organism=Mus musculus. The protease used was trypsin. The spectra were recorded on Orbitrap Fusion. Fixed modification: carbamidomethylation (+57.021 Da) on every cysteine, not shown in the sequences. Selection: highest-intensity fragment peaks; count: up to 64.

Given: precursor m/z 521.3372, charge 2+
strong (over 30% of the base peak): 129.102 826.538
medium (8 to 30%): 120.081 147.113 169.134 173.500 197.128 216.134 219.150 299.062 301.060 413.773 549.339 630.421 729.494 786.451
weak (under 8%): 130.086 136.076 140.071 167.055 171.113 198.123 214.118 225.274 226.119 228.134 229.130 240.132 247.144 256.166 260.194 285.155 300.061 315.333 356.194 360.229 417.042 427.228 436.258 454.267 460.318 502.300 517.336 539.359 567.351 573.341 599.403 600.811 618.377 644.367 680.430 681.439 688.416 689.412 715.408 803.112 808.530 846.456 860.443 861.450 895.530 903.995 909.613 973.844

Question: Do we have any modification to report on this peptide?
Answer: No reportable modification.

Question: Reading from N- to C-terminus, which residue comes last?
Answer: Lysine, written K.

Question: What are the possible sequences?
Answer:
1. SKPVLGSIIK [confident]

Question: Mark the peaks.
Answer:
129.102 y1-H2O
130.086 y1-NH3
147.113 y1
198.123 b2-H2O
216.134 b2
260.194 y2
413.773 y8++
454.267 internal PVLGS
460.318 y4
517.336 y5
567.351 internal PVLGSI
630.421 y6
729.494 y7
808.530 y8-H2O
826.538 y8

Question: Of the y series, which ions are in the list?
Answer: y1, y2, y4, y5, y6, y7 and y8.

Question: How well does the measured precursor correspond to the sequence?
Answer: Theoretical m/z = 521.3370, thus error = +0.4 ppm.